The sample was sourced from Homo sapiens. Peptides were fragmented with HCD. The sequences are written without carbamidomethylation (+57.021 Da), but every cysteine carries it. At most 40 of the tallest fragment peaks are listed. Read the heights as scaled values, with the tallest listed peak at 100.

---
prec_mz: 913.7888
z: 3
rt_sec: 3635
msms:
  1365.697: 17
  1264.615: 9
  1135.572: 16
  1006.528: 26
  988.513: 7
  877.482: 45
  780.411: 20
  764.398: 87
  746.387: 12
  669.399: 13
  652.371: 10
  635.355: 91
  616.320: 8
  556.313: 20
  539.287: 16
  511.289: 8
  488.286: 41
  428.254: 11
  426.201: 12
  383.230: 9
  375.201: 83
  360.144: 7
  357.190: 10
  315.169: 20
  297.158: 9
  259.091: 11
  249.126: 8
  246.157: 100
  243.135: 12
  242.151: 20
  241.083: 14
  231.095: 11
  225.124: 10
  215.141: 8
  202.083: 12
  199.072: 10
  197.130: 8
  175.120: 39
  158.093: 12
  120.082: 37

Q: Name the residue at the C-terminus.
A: R, that is, arginine.

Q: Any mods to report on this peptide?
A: No.

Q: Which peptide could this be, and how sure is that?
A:
1. LQSNLLQVDSEFTEEEIEFLEAR (confidence 99%)

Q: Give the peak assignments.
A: 175.120 (y1); 246.157 (y2); 375.201 (y3); 488.286 (y4); 635.355 (y5); 764.398 (y6); 877.482 (y7); 1006.528 (y8); 1135.572 (y9); 1264.615 (y10); 242.151 (b2); 556.313 (b5); 669.399 (b6); 158.093 (y1-NH3); 357.190 (y3-H2O); 746.387 (y6-H2O); 988.513 (y8-H2O); 225.124 (b2-NH3); 426.201 (b4-NH3); 539.287 (b5-NH3); 652.371 (b6-NH3); 202.083 (int. SN); 215.141 (int. EI-CO); 243.135 (int. EI); 249.126 (int. FT); 297.158 (int. SNL-H2O); 315.169 (int. SNL); 360.144 (int. TEE); 428.254 (int. SNLL); 120.082 (immonium F)

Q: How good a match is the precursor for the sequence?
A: The computed m/z is 913.7835; the error is therefore +5.8 ppm.

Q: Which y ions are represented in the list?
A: y1, y2, y3, y4, y5, y6, y7, y8, y9 and y10.

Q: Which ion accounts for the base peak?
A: m/z 246.157 represents y2, namely the last 2 residues (AR), charge 1+.

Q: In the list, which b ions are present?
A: b2, b5 and b6.